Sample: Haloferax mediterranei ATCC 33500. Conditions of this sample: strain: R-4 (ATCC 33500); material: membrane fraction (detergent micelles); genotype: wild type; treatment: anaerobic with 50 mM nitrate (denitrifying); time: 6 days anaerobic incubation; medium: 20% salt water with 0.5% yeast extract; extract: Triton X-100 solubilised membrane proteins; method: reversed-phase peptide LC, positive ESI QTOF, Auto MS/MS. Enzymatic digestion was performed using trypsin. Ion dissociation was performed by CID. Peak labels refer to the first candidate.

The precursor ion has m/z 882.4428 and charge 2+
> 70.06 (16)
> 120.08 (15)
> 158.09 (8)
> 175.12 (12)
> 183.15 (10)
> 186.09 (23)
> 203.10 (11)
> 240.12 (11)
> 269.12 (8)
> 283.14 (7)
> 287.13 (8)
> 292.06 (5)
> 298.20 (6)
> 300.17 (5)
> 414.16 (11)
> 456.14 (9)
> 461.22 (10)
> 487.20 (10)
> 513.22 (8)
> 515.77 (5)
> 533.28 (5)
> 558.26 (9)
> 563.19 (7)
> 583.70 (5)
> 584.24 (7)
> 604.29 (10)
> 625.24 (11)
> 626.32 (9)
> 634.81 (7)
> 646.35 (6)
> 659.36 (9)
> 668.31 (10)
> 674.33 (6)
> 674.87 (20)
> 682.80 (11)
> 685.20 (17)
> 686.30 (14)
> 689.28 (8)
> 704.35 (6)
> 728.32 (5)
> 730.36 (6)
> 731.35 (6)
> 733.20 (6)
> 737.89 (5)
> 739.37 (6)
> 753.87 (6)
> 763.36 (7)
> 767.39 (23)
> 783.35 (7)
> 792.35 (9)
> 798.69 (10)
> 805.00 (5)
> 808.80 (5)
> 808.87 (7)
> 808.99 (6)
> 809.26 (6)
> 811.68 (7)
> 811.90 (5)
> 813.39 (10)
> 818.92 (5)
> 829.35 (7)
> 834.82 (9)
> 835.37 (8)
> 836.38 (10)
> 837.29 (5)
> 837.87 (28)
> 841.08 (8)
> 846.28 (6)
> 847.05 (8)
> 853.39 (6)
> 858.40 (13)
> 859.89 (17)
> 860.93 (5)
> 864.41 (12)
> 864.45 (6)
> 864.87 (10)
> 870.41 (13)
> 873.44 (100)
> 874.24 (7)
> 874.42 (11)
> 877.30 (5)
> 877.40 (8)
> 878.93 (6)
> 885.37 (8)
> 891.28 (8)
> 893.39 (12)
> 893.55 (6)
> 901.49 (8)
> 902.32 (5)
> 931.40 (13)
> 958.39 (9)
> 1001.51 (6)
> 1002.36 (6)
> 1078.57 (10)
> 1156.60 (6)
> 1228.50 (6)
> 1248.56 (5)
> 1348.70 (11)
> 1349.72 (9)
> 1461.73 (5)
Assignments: 70.06 imm(P), 158.09 y1-NH3, 175.12 y1, 203.10 a2, 283.14 int. GQP, 287.13 int. TGQ, 513.22 b5, 533.28 int. PIHNA, 604.29 y4, 626.32 b6, 674.87 y11(2+), 730.36 y12-NH3(2+), 763.36 b7, 767.39 y13(2+), 873.44 parent-H2O(2+), 877.40 b8, 931.40 b9-NH3, 1001.51 y8, 1348.70 y11
Putative peptide: ETGQPIHNAIVWQDR 0.99
Formula: C77H118N24O24 | Calculated mass: 1762.8751 Da | Precursor error: -2.3 ppm | Share of listed intensity explained: 30% | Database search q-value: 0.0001 | Species: Haloferax mediterranei